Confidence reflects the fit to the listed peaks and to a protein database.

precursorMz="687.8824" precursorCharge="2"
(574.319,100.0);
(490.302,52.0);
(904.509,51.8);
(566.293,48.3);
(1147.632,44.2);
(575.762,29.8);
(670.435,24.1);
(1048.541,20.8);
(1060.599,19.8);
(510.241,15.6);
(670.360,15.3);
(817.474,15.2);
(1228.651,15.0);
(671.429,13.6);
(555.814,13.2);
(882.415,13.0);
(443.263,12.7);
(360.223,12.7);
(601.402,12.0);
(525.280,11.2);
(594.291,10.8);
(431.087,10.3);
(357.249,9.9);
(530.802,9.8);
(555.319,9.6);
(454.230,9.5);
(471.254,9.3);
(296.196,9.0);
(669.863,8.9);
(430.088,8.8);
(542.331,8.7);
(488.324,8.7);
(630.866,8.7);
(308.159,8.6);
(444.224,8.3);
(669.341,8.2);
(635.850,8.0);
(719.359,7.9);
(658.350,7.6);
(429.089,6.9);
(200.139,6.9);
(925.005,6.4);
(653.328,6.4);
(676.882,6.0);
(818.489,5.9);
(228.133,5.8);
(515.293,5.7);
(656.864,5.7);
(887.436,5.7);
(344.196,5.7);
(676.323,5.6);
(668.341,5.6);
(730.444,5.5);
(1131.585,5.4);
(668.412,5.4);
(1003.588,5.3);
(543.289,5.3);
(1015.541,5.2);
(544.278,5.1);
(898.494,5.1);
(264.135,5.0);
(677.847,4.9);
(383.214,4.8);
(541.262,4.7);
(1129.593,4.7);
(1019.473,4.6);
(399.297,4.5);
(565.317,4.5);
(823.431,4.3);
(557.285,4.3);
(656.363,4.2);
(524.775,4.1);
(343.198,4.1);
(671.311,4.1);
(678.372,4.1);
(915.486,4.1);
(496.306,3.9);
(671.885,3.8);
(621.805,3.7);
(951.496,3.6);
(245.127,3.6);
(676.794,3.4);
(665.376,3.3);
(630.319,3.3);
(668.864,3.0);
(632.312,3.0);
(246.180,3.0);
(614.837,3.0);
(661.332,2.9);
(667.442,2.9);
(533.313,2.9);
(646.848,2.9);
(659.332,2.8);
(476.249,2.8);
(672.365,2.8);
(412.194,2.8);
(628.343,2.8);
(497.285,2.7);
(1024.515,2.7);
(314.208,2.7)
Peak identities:
m/z 246.18: y2+ +VK
m/z 360.22: y3+ +N
m/z 488.32: y4+ +K
m/z 601.40: y5+ +L
m/z 730.44: y6+ +E
m/z 817.47: y7+ +S
m/z 904.51: y8+ +S
m/z 1060.60: y10+ +GV
m/z 530.80: y10++
m/z 1147.63: y11+ +S
m/z 574.32: y11++
m/z 630.87: y12++ +I
m/z 228.13: b2+ +NI
m/z 471.25: b5+ +SGV
m/z 887.44: b9+
m/z 1015.54: b10+ +K
m/z 1129.59: b11+ +N
m/z 1228.65: b12+ +V
m/z 343.20: y3-NH3+
m/z 565.32: y11-H2O++
m/z 454.23: b5-NH3+
m/z 541.26: b6-NH3+
m/z 200.14: a2+
m/z 443.26: a5+
Best candidate: NISGVSSELKNVK [99%]
Mods: none | Calculated mass: 1373.7514 Da | Bond coverage: 11 of 12 | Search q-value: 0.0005 | Residues whose order the peaks leave open: G4-V5

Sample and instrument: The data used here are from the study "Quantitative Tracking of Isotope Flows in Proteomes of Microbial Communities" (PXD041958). Recorded for this sample: organism: acid mine drainage microbial community; material: biofilm; time: time point 0; setting: laboratory bioreactor, 40 °C, aerobic. Protein cleavage by trypsin. MS2 spectra: CID, acquired on LTQ Orbitrap Velos.